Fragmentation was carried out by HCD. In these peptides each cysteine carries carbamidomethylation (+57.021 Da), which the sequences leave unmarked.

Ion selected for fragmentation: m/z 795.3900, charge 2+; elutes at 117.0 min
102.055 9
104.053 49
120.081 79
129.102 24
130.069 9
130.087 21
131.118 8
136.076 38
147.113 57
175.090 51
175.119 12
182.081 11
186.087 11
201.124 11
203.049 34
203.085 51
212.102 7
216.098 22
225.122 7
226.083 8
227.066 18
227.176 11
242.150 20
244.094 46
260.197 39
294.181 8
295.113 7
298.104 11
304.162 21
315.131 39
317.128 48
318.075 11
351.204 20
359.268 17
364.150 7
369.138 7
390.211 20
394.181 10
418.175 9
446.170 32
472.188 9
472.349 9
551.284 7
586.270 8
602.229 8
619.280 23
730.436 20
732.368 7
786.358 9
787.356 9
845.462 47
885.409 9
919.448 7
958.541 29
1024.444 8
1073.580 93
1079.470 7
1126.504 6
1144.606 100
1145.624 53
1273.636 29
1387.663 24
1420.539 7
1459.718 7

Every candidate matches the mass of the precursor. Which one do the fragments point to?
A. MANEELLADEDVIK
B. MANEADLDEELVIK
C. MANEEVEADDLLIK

B fits best. Looking at matched b and y ions, we get 8 for A, 13 for B and 7 for C.

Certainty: 0.99
Marked peaks: 102.055 -> imm E, 104.053 -> imm M, 129.102 -> y1-H2O, 130.087 -> y1-NH3, 147.113 -> y1, 175.090 -> a2, 186.087 -> internal AN, 203.085 -> b2, 216.098 -> internal NE-CO, 226.083 -> internal NE-H2O, 244.094 -> internal NE, 260.197 -> y2, 315.131 -> internal ANE, 317.128 -> b3, 359.268 -> y3, 418.175 -> a4, 446.170 -> b4, 472.349 -> y4, 730.436 -> y6, 845.462 -> y7, 958.541 -> y8, 1073.580 -> y9, 1144.606 -> y10, 1273.636 -> y11